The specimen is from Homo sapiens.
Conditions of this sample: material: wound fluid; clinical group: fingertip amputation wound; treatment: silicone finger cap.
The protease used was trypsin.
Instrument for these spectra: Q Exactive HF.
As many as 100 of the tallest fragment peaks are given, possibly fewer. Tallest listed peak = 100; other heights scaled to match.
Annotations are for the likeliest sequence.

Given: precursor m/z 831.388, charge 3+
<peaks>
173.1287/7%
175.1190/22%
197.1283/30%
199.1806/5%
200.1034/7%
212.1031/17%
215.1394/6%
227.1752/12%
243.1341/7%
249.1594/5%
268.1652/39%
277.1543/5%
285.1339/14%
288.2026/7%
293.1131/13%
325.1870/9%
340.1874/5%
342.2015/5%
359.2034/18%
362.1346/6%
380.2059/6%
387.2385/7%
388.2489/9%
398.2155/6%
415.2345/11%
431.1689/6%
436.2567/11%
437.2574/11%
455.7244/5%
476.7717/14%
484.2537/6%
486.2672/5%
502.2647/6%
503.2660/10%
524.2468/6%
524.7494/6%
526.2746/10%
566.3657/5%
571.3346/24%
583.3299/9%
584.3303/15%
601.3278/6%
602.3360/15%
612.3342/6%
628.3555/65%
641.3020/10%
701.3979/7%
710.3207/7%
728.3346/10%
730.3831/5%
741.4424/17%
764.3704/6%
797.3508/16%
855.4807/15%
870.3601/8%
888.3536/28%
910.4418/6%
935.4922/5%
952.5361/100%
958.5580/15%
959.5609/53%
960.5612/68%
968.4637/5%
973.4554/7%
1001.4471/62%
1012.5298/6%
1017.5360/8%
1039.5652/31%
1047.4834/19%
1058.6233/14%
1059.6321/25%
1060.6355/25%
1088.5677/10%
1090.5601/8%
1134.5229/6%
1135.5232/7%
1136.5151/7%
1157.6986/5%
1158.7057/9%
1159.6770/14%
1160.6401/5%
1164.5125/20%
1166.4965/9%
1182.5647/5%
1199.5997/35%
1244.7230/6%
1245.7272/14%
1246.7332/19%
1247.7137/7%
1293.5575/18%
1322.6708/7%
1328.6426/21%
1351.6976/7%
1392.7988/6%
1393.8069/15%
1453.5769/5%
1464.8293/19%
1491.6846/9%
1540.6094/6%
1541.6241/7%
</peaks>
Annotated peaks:
y1: 175.12
internal-PN: 212.10
internal-LY-28: 249.16
internal-LGP: 268.17
internal-LY: 277.15
b2: 285.13
y2: 288.20
internal-YE: 293.11
internal-PNL: 325.19
b3-18: 380.21
b3: 398.22
y8^2: 476.77
b4: 526.27
y4: 571.33
y5: 628.36
b5: 641.30
b6-18: 710.32
b6: 728.33
y6: 741.44
y7: 855.48
b7-18: 870.36
b7: 888.35
y8: 952.54
a8: 973.46
b8: 1001.45
y9: 1039.57
a9: 1136.52
b9: 1164.51
y10-17: 1182.56
y10: 1199.60
b10: 1293.56
y11: 1328.64
b11: 1453.58
y12: 1491.68
b12: 1540.61
b12 13C: 1541.62
Putative IDs:
#1 HFIQDSC(cam)LYEC(cam)SPNLGPWIR - 99%
Share of listed intensity explained: 49% | Backbone bonds with an ion: 17 of 19 | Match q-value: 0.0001 | Stretches of unproven order: H1-F2, P17-W18